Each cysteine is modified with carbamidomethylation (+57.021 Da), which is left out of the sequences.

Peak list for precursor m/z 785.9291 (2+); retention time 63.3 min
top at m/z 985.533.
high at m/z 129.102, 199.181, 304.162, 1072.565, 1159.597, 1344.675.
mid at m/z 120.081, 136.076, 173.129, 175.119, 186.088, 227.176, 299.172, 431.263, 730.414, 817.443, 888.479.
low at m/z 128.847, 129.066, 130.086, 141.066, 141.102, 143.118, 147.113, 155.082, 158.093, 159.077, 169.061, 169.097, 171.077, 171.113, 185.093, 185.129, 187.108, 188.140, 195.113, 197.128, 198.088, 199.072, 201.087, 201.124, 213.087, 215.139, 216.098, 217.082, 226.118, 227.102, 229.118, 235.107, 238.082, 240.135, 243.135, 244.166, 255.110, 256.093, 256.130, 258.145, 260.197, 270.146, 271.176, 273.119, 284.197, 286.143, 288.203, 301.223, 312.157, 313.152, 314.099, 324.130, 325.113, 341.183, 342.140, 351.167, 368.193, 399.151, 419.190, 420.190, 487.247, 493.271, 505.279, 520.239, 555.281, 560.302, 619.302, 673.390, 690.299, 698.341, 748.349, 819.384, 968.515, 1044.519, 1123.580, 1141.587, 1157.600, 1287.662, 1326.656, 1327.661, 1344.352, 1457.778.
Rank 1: ILGQSSPASGIEE[Methyl]IR - probable, 85% / none of these - unlikely, 15%
Mods: methylation on E13 | Formula: C67H115N19O24 | Calculated mass: 1569.8362 Da | Share of listed intensity explained: 61% | Source protein: Elongation factor G (TDE_0947, Q73P52) | Protein positions: 622-636 | Species: Treponema denticola | Neutral mass: 1569.844 Da | Residues whose order the peaks leave open: none
Annotation: internal-AS-H2O = 141.066 | internal-PA-CO = 141.102 | internal-LG-CO = 143.118 | y1-NH3 = 158.093 | internal-AS = 159.077 | internal-PA = 169.097 | internal-LG = 171.113 | y1 = 175.119 | internal-SP = 185.093 | internal-GQ = 186.088 | internal-QS-H2O = 198.088 | a2 = 199.181 | internal-IE-CO = 215.139 | internal-QS = 216.098 | b2 = 227.176 | internal-SGI-H2O = 240.135 | internal-IE = 243.135 | internal-GQS-H2O = 255.110 | internal-SPA = 256.130 | internal-SGI = 258.145 | y2-NH3 = 271.176 | internal-GQS = 273.119 | b3 = 284.197 | y2 = 288.203 | internal-LGQ = 299.172 | internal-PASG = 313.152 | y3 = 431.263 | y9(2+) = 493.271 | internal-PASGIE = 555.281 | y4 = 560.302 | y5 = 673.390 | y6 = 730.414 | y7 = 817.443 | y8 = 888.479 | y9-NH3 = 968.515 | y9 = 985.533 | y10 = 1072.565 | y11-H2O = 1141.587 | y11 = 1159.597 | y12 = 1287.662 | y13-H2O = 1326.656 | y13-NH3 = 1327.661 | y13 = 1344.675

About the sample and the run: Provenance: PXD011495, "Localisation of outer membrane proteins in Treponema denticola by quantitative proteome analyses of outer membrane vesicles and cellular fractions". The sample under study is from Treponema denticola ATCC 35405. The peptides result from digestion with trypsin. How were the spectra acquired? On Q Exactive, using HCD.